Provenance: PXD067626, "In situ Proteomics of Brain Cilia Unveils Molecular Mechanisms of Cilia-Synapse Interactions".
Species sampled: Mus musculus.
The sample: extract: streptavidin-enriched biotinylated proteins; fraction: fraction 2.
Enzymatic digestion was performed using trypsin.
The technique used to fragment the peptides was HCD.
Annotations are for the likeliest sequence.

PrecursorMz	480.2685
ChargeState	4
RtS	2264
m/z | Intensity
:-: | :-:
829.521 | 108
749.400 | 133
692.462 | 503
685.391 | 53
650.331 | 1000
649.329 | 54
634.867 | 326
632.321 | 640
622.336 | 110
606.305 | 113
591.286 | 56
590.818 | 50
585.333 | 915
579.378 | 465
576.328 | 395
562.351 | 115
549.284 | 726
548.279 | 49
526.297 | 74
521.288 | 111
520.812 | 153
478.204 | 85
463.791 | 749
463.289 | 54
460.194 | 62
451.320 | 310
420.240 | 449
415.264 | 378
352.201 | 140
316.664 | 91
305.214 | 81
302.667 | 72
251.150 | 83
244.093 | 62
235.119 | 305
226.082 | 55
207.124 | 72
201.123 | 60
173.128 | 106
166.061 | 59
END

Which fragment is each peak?
internal TV-CO 173.128
internal TV 201.123
internal PH-CO 207.124
internal EN-H2O 226.082
internal PH 235.119
internal EN 244.093
internal HL 251.150
tag ion 305.214
y4++ 415.264
b1 420.240
y1 451.320
y5++ 463.791
internal ENPH 478.204
y6++ 520.812
a2 521.288
b2 549.284
y2-NH3 562.351
y7-H2O++ 576.328
y2 579.378
y7++ 585.333
a3 622.336
b3-H2O 632.321
y8++ 634.867
b3 650.331
y9++ 685.391
y3 692.462
b4 749.400
y4 829.521

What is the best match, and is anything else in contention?
[TMTpro]-DETVENPHLQK[TMTpro]
Estimated probability: 99%

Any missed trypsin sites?
Missed sites: 0.